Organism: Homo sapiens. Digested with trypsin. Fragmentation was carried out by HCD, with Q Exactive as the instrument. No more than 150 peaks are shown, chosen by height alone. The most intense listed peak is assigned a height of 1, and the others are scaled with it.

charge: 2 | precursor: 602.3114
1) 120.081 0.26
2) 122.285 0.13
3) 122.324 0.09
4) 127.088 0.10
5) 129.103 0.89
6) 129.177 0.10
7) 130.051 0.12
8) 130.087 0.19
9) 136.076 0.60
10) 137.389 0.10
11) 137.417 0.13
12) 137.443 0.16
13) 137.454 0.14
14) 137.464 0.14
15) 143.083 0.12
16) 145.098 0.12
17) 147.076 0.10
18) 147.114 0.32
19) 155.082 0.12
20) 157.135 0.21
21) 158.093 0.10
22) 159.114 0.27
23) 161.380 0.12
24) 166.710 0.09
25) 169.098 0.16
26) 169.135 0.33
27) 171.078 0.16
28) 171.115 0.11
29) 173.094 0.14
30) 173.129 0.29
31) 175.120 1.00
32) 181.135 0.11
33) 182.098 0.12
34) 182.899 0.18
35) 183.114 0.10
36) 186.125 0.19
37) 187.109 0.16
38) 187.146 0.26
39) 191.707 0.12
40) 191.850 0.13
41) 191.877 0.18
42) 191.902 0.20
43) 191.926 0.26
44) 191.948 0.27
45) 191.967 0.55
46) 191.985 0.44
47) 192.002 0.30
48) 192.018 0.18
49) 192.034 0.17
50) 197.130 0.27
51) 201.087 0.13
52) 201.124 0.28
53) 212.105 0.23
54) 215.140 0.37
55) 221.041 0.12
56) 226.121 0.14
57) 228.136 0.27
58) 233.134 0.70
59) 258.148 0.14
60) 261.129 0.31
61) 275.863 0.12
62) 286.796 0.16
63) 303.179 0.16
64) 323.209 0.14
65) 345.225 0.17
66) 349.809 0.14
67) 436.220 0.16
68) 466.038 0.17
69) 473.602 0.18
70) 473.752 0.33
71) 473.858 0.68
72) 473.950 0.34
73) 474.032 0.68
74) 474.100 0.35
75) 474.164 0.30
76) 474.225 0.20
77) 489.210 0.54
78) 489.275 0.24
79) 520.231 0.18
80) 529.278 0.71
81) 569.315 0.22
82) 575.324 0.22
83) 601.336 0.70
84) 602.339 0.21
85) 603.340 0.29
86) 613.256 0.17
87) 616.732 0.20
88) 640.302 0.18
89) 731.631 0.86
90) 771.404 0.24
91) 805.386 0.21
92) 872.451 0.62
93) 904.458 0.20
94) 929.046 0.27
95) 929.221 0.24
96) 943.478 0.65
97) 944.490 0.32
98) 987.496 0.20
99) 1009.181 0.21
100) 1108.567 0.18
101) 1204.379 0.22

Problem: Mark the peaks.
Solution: 175.120 y1; 529.278 y4; 233.134 a2; 872.451 y7; 261.129 b2; 197.130 b2-CH4SO; 771.404 y6; 303.179 y2; 158.093 y1-NH3

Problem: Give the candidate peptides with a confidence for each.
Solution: M[+15.9949]LATLEPEQR
Confidence: firm
Close rivals: none found

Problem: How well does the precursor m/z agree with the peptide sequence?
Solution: Computed m/z 602.3055, giving +9.7 ppm error.